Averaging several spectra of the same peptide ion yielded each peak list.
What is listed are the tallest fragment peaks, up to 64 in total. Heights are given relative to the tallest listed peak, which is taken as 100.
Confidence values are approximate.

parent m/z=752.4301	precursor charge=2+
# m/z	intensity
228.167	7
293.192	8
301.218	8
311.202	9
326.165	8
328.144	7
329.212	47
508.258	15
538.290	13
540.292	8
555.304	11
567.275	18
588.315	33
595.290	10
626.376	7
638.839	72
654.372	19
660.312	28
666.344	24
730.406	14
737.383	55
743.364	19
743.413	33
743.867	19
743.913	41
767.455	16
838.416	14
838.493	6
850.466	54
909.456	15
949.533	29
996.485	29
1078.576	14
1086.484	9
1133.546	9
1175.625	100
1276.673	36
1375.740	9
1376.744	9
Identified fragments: 228.17 b2+ | 301.22 a3+ | 311.20 b3-H2O+ | 326.17 int PEV | 328.14 int TPE | 329.21 b3+ | 538.29 y4+ | 555.30 b5+ | 588.32 y10++ | 626.38 a6+ | 638.84 y11++ | 654.37 b6+ | 666.34 y5+ | 737.38 y6+ | 743.41 parent-H2O++ | 743.91 parent-NH3++ | 767.46 b7+ | 838.49 b8+ | 850.47 y7+ | 949.53 y8+ | 1078.58 y9+ | 1175.63 y10+ | 1276.67 y11+ | 1375.74 y12+ | 1376.74 y12+ 13C
Likeliest peptide: KVTPEVIAQYTVR
Est. probability: 99%
Modifications: none
Monoisotopic mass: 1502.8457 Da
Backbone bonds with an ion: 9 of 12
Residues whose order the peaks leave open: Y10-R13

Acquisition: The sample material stems from Zea mays. Ion dissociation was performed by CID.